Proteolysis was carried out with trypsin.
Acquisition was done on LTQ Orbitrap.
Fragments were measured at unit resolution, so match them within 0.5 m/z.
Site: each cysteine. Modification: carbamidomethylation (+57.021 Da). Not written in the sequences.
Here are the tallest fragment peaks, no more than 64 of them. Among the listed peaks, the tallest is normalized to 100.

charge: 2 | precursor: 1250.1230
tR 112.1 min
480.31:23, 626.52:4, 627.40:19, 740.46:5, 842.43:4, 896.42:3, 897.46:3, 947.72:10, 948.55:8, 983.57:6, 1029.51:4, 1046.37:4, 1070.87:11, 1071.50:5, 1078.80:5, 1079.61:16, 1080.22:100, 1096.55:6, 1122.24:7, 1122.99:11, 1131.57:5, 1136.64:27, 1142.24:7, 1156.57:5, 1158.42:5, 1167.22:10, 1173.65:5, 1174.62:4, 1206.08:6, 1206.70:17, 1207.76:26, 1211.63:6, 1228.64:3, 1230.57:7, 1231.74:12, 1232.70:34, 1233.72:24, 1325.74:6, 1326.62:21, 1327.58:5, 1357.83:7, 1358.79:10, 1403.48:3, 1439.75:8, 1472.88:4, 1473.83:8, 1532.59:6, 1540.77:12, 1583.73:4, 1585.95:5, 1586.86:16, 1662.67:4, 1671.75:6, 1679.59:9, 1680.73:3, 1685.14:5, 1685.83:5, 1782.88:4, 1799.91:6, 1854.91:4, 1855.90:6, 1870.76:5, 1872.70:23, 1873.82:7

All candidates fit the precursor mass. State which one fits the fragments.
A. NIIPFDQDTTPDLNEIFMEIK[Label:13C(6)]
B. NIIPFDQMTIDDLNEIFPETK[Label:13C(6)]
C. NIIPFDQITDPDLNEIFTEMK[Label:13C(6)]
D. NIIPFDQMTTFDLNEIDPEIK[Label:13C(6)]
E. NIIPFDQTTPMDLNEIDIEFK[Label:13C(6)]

Choice B, NIIPFDQMTIDDLNEIFPETK[Label:13C(6)].

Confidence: 99%
Fragment matches:
1080.22  y(18)++
1136.64  y(19)++
480.31  y(4)
1326.62  y(11)
627.40  y(5)
1079.61  y(9)-NH3
1540.77  y(13)
1439.75  y(12)
1211.63  y(10)
1855.90  b(16)-NH3
1096.55  y(9)
983.57  y(8)
1671.75  y(14)
1799.91  y(15)
740.46  y(6)
1327.58  y(11) iso1
1156.57  b(10)-NH3
1173.65  b(10)
1854.91  b(16)-H2O
1782.88  y(15)-NH3
1174.62  b(10) iso1